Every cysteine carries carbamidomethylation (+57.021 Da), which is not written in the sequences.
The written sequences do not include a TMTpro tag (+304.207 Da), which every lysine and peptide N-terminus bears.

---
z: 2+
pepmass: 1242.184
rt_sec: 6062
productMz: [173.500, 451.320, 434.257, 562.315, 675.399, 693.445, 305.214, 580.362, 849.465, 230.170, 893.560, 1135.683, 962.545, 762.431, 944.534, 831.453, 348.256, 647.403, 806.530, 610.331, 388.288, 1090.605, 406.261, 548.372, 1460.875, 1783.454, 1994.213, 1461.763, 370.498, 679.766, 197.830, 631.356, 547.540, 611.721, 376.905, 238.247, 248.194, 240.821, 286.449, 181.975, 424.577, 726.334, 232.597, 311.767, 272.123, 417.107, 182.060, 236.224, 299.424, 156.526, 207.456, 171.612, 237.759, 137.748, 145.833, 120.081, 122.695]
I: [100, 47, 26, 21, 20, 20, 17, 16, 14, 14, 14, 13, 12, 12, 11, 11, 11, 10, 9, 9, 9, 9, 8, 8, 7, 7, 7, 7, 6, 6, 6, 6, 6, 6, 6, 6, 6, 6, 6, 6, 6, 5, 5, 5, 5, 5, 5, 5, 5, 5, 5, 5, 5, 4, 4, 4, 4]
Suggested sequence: EQLSSLQEELESLLEK
Certainty: 0.99
Close rivals: nothing close
Modified residues: only the fixed ones
Bond coverage: 14 of 15
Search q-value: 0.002
Source protein: Transcription initiation factor TFIID subunit 7 (Taf7, A0A8I6ABH9)
Residues: 326-341
Measured neutral mass: 2482.353 Da
Order not fixed by the main ion series: none
Peak labels: 451.32 y1+; 580.36 y2+; 693.45 y3+; 806.53 y4+; 893.56 y5+; 1135.68 y7+; 434.26 b1+; 562.32 b2+; 675.40 b3+; 762.43 b4+; 849.47 b5+; 962.55 b6+; 1090.61 b7+; 1461.76 b10+; 831.45 b5-H2O+; 944.53 b6-H2O+; 406.26 a1+; 647.40 a3+; 305.21 tag ion

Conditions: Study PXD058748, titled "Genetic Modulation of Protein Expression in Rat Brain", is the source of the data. Sample organism: Rattus norvegicus. Digestion of the proteins employed trypsin. Setup: Orbitrap Fusion, HCD.